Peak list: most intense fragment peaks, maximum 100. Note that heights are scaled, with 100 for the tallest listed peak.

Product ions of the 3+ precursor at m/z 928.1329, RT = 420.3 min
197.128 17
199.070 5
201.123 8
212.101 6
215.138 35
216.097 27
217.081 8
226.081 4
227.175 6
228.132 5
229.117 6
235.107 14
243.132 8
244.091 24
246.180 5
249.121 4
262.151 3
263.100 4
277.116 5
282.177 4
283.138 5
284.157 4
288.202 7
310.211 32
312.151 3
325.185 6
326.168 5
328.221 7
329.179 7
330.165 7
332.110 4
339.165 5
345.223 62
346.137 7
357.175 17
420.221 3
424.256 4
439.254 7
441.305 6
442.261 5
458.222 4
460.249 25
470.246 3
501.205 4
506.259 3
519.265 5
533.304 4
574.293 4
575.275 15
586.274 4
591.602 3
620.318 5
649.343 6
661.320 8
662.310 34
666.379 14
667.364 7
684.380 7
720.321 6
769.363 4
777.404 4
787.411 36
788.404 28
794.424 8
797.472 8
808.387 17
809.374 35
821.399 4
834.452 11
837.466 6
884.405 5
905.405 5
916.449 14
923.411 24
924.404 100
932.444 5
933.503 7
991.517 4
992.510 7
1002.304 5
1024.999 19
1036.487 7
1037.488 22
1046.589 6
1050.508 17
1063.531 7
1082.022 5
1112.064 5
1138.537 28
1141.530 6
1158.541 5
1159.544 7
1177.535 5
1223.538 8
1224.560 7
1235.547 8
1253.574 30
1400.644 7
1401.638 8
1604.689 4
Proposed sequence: ITILENLGATLDQFDTIDFSDN(deam)GIR 0.99
Modified residues: deamidation on N22
Formula: C122H192N30O44
Calculated mass: 2781.3709 Da
Precursor error: +2.2 ppm
Matched intensity: 56%
Bonds covered: 13 of 24
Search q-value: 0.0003
From protein: U2A'/phosphoprotein 32 family A C-terminal domain-containing protein (TRIADDRAFT_28604, B3S3U5)
Measured neutral mass: 2781.377 Da
Peak assignments:
- y2+, 288.20
- y3+, 345.22
- y4+, 460.25
- y5+, 575.28
- y6+, 662.31
- y7+, 809.37
- y8+, 924.40
- y9+, 1037.49
- y10+, 1138.54
- b2+, 215.14
- b3+, 328.22
- b4+, 441.31
- b7+, 797.47
- y11-H2O+, 1235.55
- b2-H2O+, 197.13
- b3-H2O+, 310.21
- b6-H2O+, 666.38
- b6-NH3+, 667.36
- b8-NH3+, 837.47
- internal-DT-H2O, 199.07
- internal-LD-CO, 201.12
- internal-EN-CO, 216.10
- internal-DT, 217.08
- internal-EN-H2O, 226.08
- internal-IL, 227.18
- internal-NL, 228.13
- internal-LD, 229.12
- internal-FS, 235.11
- internal-LE, 243.13
- internal-EN, 244.09
- internal-FD, 263.10
- internal-TLD-H2O, 312.15
- internal-TLD, 330.17
- internal-LEN-H2O, 339.17
- internal-LEN, 357.18
- internal-TLDQ, 458.22

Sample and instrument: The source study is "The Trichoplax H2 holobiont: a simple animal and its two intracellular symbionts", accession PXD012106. The sample comes from Trichoplax sp. H2. The sample: material: whole animals. Proteins were cut into peptides with trypsin. The instrument in this experiment was Q Exactive; ions were fragmented by HCD.